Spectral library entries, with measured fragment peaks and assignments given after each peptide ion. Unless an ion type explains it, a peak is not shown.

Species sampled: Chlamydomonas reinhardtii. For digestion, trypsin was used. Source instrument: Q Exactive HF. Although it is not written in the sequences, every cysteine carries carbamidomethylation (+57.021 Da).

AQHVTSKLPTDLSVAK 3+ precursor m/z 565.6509
<peaks>
- m/z 237.13 (3) = int. HV
- m/z 314.14 (4) = int. PTD
- m/z 337.16 (11) = b3
- m/z 415.73 (31) = y8(2+)
- m/z 424.24 (5) = b8-H2O(2+)
- m/z 433.25 (4) = b8(2+)
- m/z 436.23 (9) = b4
- m/z 499.29 (10) = y14(3+)
- m/z 517.34 (7) = y5
- m/z 537.28 (6) = b5
- m/z 606.30 (5) = b6-H2O
- m/z 624.31 (8) = b6
- m/z 630.36 (5) = y12(2+)
- m/z 632.36 (11) = y6
- m/z 679.90 (6) = y13(2+)
- m/z 733.41 (26) = y7
- m/z 748.43 (11) = y14(2+)
- m/z 752.41 (11) = b7
- m/z 812.45 (7) = y15(2+)
- m/z 830.46 (100) = y8
- m/z 847.48 (11) = b8-H2O
- m/z 865.49 (8) = b8
- m/z 943.55 (13) = y9
- m/z 1259.72 (12) = y12
</peaks>
Confidence: very strong